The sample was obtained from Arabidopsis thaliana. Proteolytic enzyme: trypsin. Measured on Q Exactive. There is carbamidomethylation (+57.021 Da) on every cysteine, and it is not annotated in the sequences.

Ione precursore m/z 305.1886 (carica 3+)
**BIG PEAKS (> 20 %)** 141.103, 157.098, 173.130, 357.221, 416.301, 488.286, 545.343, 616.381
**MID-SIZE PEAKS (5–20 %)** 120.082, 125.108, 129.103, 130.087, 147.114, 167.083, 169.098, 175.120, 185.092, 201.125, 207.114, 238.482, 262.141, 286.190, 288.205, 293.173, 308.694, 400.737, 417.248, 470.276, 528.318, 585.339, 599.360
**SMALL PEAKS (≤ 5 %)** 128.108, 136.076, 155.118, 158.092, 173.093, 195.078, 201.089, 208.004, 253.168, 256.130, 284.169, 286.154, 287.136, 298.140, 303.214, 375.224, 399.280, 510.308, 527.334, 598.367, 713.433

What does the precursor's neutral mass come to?
Computed: 912.544 Da. Method: (m/z − 1.00728) × 3.

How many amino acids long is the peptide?
8 residues.

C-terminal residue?
K = lysine.

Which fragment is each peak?
129.103 is y1-H2O; 130.087 is y1-NH3; 141.103 is internal PA-CO; 147.114 is y1; 157.098 is internal SP-CO; 167.083 is internal SP-H2O; 169.098 is internal PA; 173.093 is internal AE-CO; 173.130 is a2; 185.092 is internal SP; 201.089 is internal AE; 201.125 is b2; 238.482 is y6+++; 256.130 is internal SPA; 286.190 is y2-NH3; 298.140 is internal PAE; 303.214 is y2; 308.694 is y5++; 357.221 is y6++; 375.224 is b7-H2O++; 400.737 is y7++; 416.301 is y3; 470.276 is internal AELR; 527.334 is y4-H2O; 528.318 is y4-NH3; 545.343 is y4; 598.367 is y5-H2O; 599.360 is y5-NH3; 616.381 is y5; 713.433 is y6

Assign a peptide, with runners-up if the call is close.
LSPAELRK (almost certain, 99%)